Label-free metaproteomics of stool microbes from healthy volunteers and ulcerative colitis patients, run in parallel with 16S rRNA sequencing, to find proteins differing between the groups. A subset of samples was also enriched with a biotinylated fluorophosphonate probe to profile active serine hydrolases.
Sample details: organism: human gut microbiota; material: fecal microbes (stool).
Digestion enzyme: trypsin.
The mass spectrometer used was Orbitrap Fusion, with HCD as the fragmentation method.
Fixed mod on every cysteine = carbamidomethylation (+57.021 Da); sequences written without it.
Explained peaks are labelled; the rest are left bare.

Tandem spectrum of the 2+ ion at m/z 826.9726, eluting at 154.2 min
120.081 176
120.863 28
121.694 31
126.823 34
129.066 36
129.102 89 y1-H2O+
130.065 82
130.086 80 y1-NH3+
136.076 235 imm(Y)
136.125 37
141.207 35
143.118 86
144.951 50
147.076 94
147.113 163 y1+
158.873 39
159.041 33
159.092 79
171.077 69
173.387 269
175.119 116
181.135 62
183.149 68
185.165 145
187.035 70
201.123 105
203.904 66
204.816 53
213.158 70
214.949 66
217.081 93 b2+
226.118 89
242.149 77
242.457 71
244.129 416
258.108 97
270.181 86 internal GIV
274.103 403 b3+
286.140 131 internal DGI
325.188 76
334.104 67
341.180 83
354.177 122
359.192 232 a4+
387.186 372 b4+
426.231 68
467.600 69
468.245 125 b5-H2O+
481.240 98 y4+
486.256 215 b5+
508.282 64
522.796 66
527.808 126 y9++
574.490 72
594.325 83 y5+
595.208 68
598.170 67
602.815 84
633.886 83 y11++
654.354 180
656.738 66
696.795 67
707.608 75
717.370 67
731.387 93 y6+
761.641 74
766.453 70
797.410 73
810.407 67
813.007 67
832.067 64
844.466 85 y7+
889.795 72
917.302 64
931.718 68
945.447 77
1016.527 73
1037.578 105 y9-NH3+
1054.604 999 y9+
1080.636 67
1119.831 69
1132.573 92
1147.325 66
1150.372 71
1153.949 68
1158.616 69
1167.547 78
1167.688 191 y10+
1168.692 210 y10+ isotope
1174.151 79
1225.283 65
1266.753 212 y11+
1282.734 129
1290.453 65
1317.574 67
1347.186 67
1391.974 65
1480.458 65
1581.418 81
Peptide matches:
#1 TDGIVLPILHLNGYK - 99%
Calculated mass: 1651.9297 Da
Precursor mass error: +0.5 ppm
Intensity explained: 42%